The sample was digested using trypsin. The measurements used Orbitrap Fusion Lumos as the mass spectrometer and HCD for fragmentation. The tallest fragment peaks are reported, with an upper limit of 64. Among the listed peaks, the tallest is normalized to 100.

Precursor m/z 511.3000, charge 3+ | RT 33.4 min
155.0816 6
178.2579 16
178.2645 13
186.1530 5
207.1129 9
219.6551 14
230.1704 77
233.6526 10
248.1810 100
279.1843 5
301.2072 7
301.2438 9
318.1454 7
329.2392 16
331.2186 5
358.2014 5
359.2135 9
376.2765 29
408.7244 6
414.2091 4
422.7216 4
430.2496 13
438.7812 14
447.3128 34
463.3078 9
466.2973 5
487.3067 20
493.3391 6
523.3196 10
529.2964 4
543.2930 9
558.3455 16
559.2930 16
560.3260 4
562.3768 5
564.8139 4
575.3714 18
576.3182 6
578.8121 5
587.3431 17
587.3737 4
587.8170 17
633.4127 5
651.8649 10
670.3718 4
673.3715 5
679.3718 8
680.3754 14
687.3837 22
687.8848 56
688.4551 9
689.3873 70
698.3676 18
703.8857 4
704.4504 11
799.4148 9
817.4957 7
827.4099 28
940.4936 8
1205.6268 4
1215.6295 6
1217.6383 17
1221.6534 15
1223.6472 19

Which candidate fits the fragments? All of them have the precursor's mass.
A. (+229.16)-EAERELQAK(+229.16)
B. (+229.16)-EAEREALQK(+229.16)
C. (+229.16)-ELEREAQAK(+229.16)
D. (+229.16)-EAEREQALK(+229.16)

Choice A ((+229.16)-EAERELQAK(+229.16)). Ion types: b and y; matched: 14 for A, 11 for B, 7 for C and 11 for D.

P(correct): 99%
Identified fragments: 376.2765 (y1), 447.3128 (y2), 575.3714 (y3), 688.4551 (y4), 817.4957 (y5), 487.3067 (y6++), 587.3431 (y8++), 359.2135 (b1), 430.2496 (b2), 559.2930 (b3), 358.2014 (b4++), 422.7216 (b5++), 543.2930 (b7++), 578.8121 (b8++), 558.3455 (y3-NH3), 698.3676 (b4-NH3), 827.4099 (b5-NH3), 414.2091 (b5-NH3++), 940.4936 (b6-NH3), 331.2186 (a1), 230.1704 (cleaved tag)